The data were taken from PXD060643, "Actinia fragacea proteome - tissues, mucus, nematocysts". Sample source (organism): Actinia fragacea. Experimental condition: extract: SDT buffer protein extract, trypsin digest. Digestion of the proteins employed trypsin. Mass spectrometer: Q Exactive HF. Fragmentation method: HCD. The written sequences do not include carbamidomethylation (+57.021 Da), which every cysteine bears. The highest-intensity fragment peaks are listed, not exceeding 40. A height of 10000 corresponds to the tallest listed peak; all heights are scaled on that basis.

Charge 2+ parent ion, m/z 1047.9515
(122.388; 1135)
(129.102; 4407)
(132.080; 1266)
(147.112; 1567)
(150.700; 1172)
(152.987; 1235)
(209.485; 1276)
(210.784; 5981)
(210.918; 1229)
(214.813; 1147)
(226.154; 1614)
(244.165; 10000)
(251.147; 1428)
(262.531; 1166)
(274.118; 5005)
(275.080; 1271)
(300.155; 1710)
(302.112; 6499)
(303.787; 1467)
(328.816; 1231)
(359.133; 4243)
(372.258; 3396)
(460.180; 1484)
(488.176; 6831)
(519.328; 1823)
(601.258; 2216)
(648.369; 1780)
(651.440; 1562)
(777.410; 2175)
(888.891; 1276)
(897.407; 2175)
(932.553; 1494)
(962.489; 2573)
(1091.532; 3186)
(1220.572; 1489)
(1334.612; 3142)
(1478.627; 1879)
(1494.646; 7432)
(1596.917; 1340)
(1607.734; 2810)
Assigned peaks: 147.11 -> y1 | 244.17 -> y2 | 372.26 -> y3 | 519.33 -> y4 | 648.37 -> y5 | 777.41 -> y6 | 962.49 -> y8 | 1091.53 -> y9 | 1220.57 -> y10 | 1334.61 -> y11 | 1494.65 -> y12 | 1607.73 -> y13 | 897.41 -> y15(2+) | 302.11 -> b2 | 359.13 -> b3 | 488.18 -> b4 | 601.26 -> b5 | 129.10 -> y1-18 | 226.15 -> y2-18 | 888.89 -> y15-17(2+) | 274.12 -> a2 | 460.18 -> a4 | 275.08 -> int CN | 300.16 -> int GEI
Peptide call: DWGEICNEENAEEFKPK
Probability: 99%
Other candidates: none close
Modifications: only the fixed ones
Theoretical neutral mass: 2093.9000 Da
Intensity explained: 75%
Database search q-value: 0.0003
Protein match: Failed axon connections homolog (LOC116292858, A0A6P8HM51)
Residues: 294-310